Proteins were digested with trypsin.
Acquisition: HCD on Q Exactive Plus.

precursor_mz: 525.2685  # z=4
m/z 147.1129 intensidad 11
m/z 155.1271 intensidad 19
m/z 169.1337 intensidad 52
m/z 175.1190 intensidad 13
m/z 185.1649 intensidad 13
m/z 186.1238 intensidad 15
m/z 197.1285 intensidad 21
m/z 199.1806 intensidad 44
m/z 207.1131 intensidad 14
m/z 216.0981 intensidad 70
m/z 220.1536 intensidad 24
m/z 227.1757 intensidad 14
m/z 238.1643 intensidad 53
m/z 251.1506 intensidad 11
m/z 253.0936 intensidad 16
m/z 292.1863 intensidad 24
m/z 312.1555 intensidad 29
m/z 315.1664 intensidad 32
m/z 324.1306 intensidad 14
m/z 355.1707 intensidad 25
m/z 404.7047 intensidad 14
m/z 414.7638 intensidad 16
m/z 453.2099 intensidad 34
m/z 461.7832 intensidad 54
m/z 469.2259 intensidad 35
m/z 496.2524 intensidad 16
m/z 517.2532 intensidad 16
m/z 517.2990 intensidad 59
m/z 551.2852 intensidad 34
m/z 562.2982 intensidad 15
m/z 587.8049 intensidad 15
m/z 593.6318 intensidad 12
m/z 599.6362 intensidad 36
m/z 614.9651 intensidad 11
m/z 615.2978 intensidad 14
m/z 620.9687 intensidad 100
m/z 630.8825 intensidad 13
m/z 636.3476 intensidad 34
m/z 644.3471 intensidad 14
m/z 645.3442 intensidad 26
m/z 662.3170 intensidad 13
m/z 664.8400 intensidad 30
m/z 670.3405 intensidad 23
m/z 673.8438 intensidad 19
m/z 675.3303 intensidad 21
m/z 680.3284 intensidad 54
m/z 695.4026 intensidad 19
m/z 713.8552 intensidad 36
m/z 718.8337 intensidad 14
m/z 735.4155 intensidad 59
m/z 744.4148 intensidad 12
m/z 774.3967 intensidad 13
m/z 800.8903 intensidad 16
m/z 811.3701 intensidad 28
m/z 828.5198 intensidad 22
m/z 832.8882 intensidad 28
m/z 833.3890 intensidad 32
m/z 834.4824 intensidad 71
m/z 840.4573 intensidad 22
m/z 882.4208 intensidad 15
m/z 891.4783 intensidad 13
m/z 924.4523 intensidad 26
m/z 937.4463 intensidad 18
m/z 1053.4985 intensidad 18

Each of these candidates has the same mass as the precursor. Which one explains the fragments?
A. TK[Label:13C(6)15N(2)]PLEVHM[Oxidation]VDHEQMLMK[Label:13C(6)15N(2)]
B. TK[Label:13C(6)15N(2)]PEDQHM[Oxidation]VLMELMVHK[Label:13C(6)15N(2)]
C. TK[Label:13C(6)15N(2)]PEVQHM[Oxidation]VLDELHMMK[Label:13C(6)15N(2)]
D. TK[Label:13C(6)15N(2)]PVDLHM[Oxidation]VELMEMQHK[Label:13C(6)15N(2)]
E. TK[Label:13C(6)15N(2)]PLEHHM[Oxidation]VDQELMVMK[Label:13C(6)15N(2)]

D = TK[Label:13C(6)15N(2)]PVDLHM[Oxidation]VELMEMQHK[Label:13C(6)15N(2)].

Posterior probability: 99%
What each peak is: 155.1271 -> y1 | 292.1863 -> y2 | 551.2852 -> y4 | 680.3284 -> y5 | 811.3701 -> y6 | 924.4523 -> y7 | 1053.4985 -> y8 | 718.8337 -> y11(2+) | 517.2532 -> y12(3+) | 832.8882 -> y13(2+) | 882.4208 -> y14(2+) | 620.9687 -> y15(3+) | 238.1643 -> b2 | 587.8049 -> b10(2+) | 644.3471 -> b11(2+) | 662.3170 -> y5-18 | 800.8903 -> y13-64(2+) | 220.1536 -> b2-18 | 312.1555 -> internal PVD | 562.2982 -> internal PVDLH | 833.3890 -> y13(2+) isotope